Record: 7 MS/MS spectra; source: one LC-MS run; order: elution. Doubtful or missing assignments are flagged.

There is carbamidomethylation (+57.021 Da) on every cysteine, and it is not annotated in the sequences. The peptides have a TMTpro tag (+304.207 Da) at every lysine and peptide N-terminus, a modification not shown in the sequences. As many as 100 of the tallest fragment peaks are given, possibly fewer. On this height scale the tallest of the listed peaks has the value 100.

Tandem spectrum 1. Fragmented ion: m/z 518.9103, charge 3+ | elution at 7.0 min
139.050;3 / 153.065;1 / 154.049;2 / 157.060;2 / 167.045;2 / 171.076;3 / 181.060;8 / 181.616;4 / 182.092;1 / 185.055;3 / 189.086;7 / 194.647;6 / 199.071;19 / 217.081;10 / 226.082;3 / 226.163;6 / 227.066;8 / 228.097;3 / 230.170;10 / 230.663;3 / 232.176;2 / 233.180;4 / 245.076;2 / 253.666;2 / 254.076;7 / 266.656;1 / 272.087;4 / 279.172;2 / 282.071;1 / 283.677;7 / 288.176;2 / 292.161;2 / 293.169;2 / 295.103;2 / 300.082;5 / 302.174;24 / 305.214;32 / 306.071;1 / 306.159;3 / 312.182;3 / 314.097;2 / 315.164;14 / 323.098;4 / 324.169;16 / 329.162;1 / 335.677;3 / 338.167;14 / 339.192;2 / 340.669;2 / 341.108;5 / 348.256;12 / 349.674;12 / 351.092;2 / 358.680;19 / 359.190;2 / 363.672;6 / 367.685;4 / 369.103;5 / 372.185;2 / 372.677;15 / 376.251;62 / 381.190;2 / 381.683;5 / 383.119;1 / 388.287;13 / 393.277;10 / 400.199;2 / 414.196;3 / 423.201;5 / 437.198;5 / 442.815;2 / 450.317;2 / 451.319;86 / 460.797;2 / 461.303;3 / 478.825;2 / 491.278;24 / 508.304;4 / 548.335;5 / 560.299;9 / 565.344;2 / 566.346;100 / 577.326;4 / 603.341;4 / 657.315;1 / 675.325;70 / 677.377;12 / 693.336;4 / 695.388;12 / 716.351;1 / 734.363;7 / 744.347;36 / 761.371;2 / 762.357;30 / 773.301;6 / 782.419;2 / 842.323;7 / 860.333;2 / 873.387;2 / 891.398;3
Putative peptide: ADS(ph)DSEDK
Confidence: 99%
Error: -1.1 ppm | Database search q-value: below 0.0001 | Organism: Homo sapiens | Residues whose order the peaks leave open: S3-D4
Ion assignments:
int SE-CO 189.086
int SE-H2O 199.071
int SE 217.081
y1++ 226.163
int ED-H2O 227.066
int ED 245.076
y2++ 283.677
whole tag 305.214
y3-H2O++ 339.192
a1+ 348.256
b1+ 376.251
y1+ 451.319
b2+ 491.278
y2-H2O+ 548.335
b3-H3PO4+ 560.299
y2+ 566.346
b4-H3PO4+ 675.325
y3-H2O+ 677.377
y3+ 695.388
b5-H3PO4+ 762.357
b4+ 773.301
y4+ 782.419
b5-H2O+ 842.323
b5+ 860.333
b6-H3PO4+ 891.398

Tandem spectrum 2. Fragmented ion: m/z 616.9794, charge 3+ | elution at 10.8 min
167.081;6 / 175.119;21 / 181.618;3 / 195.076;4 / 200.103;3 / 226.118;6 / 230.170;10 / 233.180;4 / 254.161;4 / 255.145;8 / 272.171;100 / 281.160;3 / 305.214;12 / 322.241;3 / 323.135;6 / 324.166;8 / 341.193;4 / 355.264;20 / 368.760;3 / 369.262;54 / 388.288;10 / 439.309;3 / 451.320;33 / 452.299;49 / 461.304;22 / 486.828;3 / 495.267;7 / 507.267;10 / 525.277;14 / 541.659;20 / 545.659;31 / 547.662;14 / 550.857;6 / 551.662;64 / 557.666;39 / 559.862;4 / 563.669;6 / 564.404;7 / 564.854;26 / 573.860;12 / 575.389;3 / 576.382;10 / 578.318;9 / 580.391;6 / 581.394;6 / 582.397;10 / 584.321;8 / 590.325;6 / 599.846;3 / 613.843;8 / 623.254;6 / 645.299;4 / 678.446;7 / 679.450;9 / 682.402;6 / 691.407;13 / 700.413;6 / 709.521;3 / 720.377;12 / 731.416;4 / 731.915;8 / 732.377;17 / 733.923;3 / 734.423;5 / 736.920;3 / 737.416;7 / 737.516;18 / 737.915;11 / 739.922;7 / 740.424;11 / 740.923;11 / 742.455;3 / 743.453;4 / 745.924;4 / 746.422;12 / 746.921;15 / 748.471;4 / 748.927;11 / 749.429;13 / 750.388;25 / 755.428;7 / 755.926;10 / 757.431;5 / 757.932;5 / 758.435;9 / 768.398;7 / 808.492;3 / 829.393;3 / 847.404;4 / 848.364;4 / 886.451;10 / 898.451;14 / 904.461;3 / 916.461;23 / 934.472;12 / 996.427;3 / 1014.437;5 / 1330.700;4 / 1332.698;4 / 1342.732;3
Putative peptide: KPS(ph)PQPSS(ph)PR
Confidence: 95%
Error: -1.6 ppm | Organism: Homo sapiens | Residues whose order the peaks leave open: P2-S3, P4-Q5, P6-S8
Ion assignments:
y1+ 175.119
y2-H2O+ 254.161
y2-NH3+ 255.145
y2+ 272.171
whole tag 305.214
y3-H3PO4+ 341.193
b1++ 369.262
b3-H3PO4++ 452.299
y5-H3PO4+ 525.277
b5-H3PO4++ 564.854
parent-H3PO4+++ 584.321
b5++ 613.843
y5+ 623.254
a1+ 709.521
b1+ 737.516
y7-H3PO4+ 750.388
b9-NH3++ 829.393
y7+ 848.364
y9-H3PO4+ 1014.437

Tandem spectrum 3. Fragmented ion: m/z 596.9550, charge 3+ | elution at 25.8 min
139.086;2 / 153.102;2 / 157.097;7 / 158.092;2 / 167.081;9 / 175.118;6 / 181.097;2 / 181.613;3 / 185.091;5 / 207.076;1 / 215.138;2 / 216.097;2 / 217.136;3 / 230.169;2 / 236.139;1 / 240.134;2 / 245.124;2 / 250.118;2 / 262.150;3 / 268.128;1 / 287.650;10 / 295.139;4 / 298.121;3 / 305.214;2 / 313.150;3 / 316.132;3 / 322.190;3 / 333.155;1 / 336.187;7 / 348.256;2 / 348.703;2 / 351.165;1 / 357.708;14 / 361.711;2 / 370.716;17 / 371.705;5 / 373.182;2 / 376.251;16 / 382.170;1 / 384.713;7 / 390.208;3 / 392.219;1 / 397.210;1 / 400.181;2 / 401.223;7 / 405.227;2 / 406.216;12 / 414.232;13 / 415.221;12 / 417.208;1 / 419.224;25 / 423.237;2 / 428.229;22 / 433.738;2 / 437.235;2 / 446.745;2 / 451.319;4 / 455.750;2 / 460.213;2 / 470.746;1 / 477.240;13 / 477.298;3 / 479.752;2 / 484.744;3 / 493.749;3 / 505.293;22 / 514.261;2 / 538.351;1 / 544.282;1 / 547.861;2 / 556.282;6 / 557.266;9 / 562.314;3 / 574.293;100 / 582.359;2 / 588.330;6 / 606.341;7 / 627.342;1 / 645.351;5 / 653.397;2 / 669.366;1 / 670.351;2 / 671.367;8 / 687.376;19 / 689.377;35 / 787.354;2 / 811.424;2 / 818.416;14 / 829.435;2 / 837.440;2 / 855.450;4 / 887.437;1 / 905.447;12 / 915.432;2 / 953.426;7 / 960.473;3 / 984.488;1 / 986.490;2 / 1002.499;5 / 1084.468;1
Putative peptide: AETT(ph)PSMIPSQSR
Confidence: 95%
Error: -1.0 ppm | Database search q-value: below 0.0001 | Organism: Homo sapiens | Residues whose order the peaks leave open: none
Ion assignments:
int PS-CO 157.097
y1-NH3+ 158.092
int PS-H2O 167.081
y1+ 175.118
int PS 185.091
int SQ 216.097
y2-NH3+ 245.124
y2+ 262.150
y5++ 287.650
int PSQ-H2O 295.139
int PSM-H2O 298.121
whole tag 305.214
int PSQ 313.150
int PSM 316.132
a1+ 348.256
y3-NH3+ 373.182
b1+ 376.251
y3+ 390.208
int PSQS 400.181
y4-NH3+ 460.213
y4+ 477.240
a2+ 477.298
b2+ 505.293
y5-H2O+ 556.282
y5-NH3+ 557.266
y5+ 574.293
b3-H2O+ 588.330
b3+ 606.341
y6-H2O+ 669.366
y6-NH3+ 670.351
y6+ 687.376
b4-H3PO4+ 689.377
b4+ 787.354
y7+ 818.416
y8-H2O+ 887.437
y8+ 905.447
b6-H2O+ 953.426
y9-H2O+ 984.488
y9+ 1002.499
b7-H2O+ 1084.468

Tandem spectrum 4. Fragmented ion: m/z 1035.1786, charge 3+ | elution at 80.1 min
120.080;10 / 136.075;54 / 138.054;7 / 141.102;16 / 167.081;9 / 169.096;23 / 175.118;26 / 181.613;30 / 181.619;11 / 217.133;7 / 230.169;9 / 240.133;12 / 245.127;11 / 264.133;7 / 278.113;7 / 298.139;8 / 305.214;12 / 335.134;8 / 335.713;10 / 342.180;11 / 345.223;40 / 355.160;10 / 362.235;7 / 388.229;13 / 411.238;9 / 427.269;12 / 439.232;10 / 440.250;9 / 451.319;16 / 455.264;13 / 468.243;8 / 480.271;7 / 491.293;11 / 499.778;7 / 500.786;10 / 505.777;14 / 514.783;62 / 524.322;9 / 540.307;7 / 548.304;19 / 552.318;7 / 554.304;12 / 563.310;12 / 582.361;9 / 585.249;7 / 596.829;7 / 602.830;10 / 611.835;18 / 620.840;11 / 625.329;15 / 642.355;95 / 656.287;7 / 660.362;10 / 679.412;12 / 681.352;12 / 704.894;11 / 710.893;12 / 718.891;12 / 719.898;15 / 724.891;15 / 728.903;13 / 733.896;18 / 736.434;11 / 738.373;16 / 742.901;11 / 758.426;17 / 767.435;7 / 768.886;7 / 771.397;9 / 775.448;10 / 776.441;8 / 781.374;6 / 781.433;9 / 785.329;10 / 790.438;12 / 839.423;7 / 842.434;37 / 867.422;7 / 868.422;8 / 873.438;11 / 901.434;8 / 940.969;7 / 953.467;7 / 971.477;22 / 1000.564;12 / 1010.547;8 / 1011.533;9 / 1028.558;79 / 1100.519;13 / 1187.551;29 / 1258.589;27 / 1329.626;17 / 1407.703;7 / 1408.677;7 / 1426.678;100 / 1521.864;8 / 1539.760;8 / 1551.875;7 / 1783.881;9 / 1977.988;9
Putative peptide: WQRPSS(ph)PPPFLPAASEEAEPAEGLR
Confidence: 98%
Error: +0.1 ppm | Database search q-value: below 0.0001 | Organism: Homo sapiens | Residues whose order the peaks leave open: Q2-R3, P4-S5, P9-F10, P20-E22, G23-L24
Ion assignments:
immonium F 120.080
int PA-CO 141.102
int PA 169.096
y1+ 175.118
int PF-CO 217.133
int PAA 240.133
int PF 245.127
int AEP 298.139
whole tag 305.214
int PPF 342.180
y3+ 345.223
int PAEG 355.160
b3++ 388.229
int PPPF 439.232
int PPFL 455.264
int PAEGL 468.243
b5++ 480.271
b1+ 491.293
b6-H3PO4++ 514.783
int PPPFL 552.318
b7-H3PO4++ 563.310
int PAASEE 585.249
b8-H3PO4++ 611.835
y6-NH3+ 625.329
y6+ 642.355
b9-H3PO4++ 660.362
b10-H3PO4++ 733.896
b3-NH3+ 758.426
y7+ 771.397
b3+ 775.448
b11-H3PO4++ 790.438
b11++ 839.423
y8+ 842.434
y18++ 940.969
y9-H2O+ 953.467
y9+ 971.477
b6-H3PO4+ 1028.558
y10+ 1100.519
y11+ 1187.551
y12+ 1258.589
y13+ 1329.626
y14+ 1426.678
y15+ 1539.760
y17+ 1783.881
y19+ 1977.988

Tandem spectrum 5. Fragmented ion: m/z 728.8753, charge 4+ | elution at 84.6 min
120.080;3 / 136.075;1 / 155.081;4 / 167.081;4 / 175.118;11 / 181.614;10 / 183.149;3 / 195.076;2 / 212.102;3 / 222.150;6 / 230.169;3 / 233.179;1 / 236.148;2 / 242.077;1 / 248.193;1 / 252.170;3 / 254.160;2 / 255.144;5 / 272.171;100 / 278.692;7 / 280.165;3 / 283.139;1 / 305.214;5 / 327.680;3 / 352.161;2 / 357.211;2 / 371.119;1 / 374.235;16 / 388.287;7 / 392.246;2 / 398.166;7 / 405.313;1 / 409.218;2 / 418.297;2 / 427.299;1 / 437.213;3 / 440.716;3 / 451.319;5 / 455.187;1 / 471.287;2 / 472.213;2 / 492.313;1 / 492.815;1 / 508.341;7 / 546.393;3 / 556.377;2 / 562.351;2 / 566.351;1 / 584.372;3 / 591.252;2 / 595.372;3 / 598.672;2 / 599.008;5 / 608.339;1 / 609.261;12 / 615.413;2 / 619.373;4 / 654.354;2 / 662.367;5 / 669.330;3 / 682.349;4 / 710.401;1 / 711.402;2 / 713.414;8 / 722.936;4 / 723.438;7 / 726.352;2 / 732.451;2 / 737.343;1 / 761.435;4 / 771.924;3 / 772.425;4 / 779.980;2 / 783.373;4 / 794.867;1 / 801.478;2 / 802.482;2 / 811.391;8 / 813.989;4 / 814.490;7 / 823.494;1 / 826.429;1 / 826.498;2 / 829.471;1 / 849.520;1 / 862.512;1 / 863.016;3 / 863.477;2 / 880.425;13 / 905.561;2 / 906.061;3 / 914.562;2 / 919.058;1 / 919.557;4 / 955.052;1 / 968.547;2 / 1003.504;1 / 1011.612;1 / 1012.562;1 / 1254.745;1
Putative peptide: S(ph)PLELGEKLS(ph)PLPGGPGAGDPR
Confidence: 99%
Error: -0.8 ppm | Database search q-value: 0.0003 | Organism: Homo sapiens | Residues whose order the peaks leave open: P2-L3, L5-K8, L9-L12, P16-D20
Ion assignments:
int PG 155.081
y1+ 175.118
int PGG 212.102
y2-H2O+ 254.160
y2-NH3+ 255.144
y2+ 272.171
int GPGA 283.139
whole tag 305.214
int PGAGD 398.166
int PGGPGA 437.213
y10++ 440.716
b2-H3PO4+ 471.287
b1+ 472.213
int KL 546.393
int EK 562.351
b3-H3PO4+ 584.372
int GEK 619.373
a3+ 654.354
y7+ 669.330
b3+ 682.349
b4-H3PO4+ 713.414
b8-H3PO4++ 722.936
b8-H3PO4++ M+1 723.438
y8+ 726.352
b8++ 771.924
b8++ M+1 772.425
y9+ 783.373
b4+ 811.391
b5-H3PO4+ 826.498
y10+ 880.425
b7-H3PO4+ 1012.562

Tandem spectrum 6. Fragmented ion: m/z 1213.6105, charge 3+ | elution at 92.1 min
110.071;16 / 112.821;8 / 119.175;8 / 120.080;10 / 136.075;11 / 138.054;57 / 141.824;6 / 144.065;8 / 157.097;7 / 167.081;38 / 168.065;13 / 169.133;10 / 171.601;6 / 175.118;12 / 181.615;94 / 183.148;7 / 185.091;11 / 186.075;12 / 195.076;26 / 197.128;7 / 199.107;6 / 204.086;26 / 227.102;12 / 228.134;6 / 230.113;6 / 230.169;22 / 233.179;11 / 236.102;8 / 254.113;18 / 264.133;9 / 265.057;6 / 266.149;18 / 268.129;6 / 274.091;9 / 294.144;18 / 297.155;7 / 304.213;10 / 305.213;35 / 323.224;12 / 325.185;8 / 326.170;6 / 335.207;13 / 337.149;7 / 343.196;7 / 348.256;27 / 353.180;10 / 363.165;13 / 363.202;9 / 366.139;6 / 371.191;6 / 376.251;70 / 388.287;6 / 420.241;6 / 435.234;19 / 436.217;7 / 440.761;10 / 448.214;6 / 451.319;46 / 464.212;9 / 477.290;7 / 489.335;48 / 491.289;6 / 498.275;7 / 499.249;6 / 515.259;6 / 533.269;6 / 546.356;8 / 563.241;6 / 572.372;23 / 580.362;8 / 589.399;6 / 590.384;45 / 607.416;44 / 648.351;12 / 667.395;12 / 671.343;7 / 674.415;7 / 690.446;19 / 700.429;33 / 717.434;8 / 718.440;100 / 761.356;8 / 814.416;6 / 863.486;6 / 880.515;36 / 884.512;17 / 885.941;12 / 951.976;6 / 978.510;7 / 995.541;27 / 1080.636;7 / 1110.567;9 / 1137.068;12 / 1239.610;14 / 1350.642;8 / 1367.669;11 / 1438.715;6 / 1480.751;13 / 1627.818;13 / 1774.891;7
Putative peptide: ALTQPS(ph)PVSTPSSVQFFLQEDDSADRK
Confidence: 98%
Error: -1.8 ppm | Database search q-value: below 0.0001 | Organism: Homo sapiens | Residues whose order the peaks leave open: P5-T10, P11-V14, S23-D25
Ion assignments:
immonium F 120.080
int PS-CO 157.097
int PS-H2O 167.081
int PV-CO 169.133
int PS 185.091
int PV 197.128
int TP 199.107
int VQ 228.134
int TQ 230.113
int PS(ph) 265.057
y2++ 304.213
whole tag 305.213
int LTQ-H2O 325.185
int LTQ 343.196
a1+ 348.256
int LQE-H2O 353.180
int LQE 371.191
b1+ 376.251
y5++ 440.761
y1+ 451.319
b2+ 489.335
y6++ 498.275
int PSSVQ 499.249
b3-H2O+ 572.372
b3+ 590.384
y2+ 607.416
a4+ 690.446
b4-H2O+ 700.429
b4+ 718.440
y11++ 814.416
y5-NH3+ 863.486
y5+ 880.515
b6-H3PO4+ 884.512
y13++ 951.976
y6-NH3+ 978.510
y6+ 995.541
b8-H3PO4+ 1080.636
y7+ 1110.567
y17++ 1137.068
y8+ 1239.610
y9-NH3+ 1350.642
y9+ 1367.669
y10+ 1480.751
y11+ 1627.818
y12+ 1774.891

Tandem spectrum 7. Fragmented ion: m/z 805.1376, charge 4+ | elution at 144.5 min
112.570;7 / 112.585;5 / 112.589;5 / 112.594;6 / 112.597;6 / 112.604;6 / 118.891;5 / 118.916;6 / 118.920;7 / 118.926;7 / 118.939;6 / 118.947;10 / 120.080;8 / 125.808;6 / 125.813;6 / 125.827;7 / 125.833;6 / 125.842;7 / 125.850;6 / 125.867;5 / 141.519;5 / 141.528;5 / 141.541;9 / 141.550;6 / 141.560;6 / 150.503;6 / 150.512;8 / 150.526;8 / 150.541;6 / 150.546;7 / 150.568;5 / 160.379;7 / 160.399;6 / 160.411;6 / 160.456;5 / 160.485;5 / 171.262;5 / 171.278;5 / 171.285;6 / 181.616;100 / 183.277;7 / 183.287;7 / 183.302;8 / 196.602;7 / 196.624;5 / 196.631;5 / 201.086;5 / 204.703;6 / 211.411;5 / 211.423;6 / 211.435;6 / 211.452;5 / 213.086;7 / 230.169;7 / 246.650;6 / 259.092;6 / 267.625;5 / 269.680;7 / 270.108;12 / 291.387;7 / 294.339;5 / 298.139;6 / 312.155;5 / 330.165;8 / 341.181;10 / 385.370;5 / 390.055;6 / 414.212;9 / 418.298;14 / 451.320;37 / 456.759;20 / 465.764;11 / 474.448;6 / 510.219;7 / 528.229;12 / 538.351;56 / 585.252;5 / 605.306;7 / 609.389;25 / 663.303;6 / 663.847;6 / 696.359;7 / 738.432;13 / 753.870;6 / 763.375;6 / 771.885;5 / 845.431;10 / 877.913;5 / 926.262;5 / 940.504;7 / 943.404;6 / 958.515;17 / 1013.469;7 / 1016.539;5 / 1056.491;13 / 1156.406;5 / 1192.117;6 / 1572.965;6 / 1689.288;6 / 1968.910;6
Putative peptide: LSS(ph)SDS(ph)IGPDVTDILSDIAEEASK
Confidence: 20%
Other candidates: LSSS(ph)DS(ph)IGPDVTDILSDIAEEASK [15%]; LS(ph)SSDS(ph)IGPDVTDILSDIAEEASK [15%]; LSS(ph)S(ph)DSIGPDVTDILSDIAEEASK [15%]; none of these [35%]
The peaks do not settle the modification site.
Ion assignments, taking the likeliest candidate:
y2++ 269.680
b1+ 418.298
y1+ 451.320
y2+ 538.351
y3+ 609.389
y4+ 738.432
b6-H3PO4+ 943.404
b7-H3PO4+ 1056.491

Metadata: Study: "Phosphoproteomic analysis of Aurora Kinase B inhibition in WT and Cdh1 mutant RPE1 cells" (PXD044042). Sampled organism(s): Homo sapiens. The study asks how inhibition of Aurora kinase B with barasertib changes protein phosphorylation in wild-type and Cdh1 mutant RPE1 cells. Conditions were multiplexed with TMT16 labelling, and phosphopeptides were enriched and analysed; both runs hold the pooled labelled mix. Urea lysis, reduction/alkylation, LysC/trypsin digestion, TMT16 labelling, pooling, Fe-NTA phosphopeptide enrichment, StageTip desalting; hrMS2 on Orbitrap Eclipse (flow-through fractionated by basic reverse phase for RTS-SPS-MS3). Peptides were produced with trypsin as the protease. For these measurements the instrument was Orbitrap Eclipse and fragmentation was done by HCD.